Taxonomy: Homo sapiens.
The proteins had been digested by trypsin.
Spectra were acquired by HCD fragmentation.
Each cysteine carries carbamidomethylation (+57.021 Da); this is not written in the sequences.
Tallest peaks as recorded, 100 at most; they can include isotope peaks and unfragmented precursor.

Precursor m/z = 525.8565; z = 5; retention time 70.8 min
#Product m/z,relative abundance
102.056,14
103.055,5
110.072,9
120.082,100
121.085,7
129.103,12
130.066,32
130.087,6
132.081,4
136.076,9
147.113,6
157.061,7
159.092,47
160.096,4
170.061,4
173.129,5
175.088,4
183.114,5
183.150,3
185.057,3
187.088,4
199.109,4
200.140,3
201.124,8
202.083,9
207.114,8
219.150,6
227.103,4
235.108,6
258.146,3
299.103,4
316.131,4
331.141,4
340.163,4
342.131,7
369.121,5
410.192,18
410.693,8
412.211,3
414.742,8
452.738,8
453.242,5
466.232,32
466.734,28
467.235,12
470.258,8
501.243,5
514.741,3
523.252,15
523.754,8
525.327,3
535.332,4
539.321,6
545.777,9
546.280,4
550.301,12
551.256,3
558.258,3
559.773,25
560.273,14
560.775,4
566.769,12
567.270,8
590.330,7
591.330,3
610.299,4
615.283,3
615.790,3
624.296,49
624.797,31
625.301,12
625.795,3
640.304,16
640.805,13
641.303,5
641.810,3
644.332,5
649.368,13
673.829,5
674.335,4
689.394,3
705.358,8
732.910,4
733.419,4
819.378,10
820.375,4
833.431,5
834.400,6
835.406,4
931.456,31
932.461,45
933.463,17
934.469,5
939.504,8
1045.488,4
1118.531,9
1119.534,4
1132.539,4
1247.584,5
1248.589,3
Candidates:
#1 TTHLHNDLWEVFSNPEDWKEK: 99%
Mods: none; Elemental formula: C119H169N31O37; Error: +6.3 ppm; Share of listed intensity explained: 74%; Backbone bonds with an ion: 13 of 20; Source protein: Procollagen-lysine,2-oxoglutarate 5-dioxygenase 1 (PLOD1, Q02809)
Ion assignments: imm. E = 102.056, imm. H = 110.072, imm. F = 120.082, imm. F iso1 = 121.085, y1-H2O = 129.103, y1-NH3 = 130.087, y1 = 147.113, imm. W = 159.092, imm. W iso1 = 160.096, int PE-CO = 199.109, int SN = 202.083, int FS-CO = 207.114, int PE = 227.103, int FS = 235.108, y2-H2O = 258.146, int WE = 316.131, b3 = 340.163, int PED = 342.131, b7++ = 410.192, b7++ iso1 = 410.693, y7++ = 466.232, y7++ iso1 = 466.734, y7++ iso2 = 467.235, y8-NH3++ = 514.741, y8++ = 523.252, y8++ iso1 = 523.754, b9-NH3++ = 551.256, y9-NH3++ = 558.258, b9++ = 559.773, b9++ iso1 = 560.273, b9++ iso2 = 560.775, y9++ = 566.769, y9++ iso1 = 567.270, y4 = 590.330, y4 iso1 = 591.330, b10++ = 624.296, b10++ iso1 = 624.797, b10++ iso2 = 625.301, y10++ = 640.304, y10++ iso1 = 640.805, y10++ iso2 = 641.303, y10++ iso3 = 641.810, b11++ = 673.829, b11++ iso1 = 674.335, y5 = 705.358, b7 = 819.378, b7 iso1 = 820.375, y6 = 834.400, y6 iso1 = 835.406, y7 = 931.456, b8 = 932.461, b8 iso1 = 933.463, b8 iso2 = 934.469, y9 = 1132.539, b10 = 1247.584, b10 iso1 = 1248.589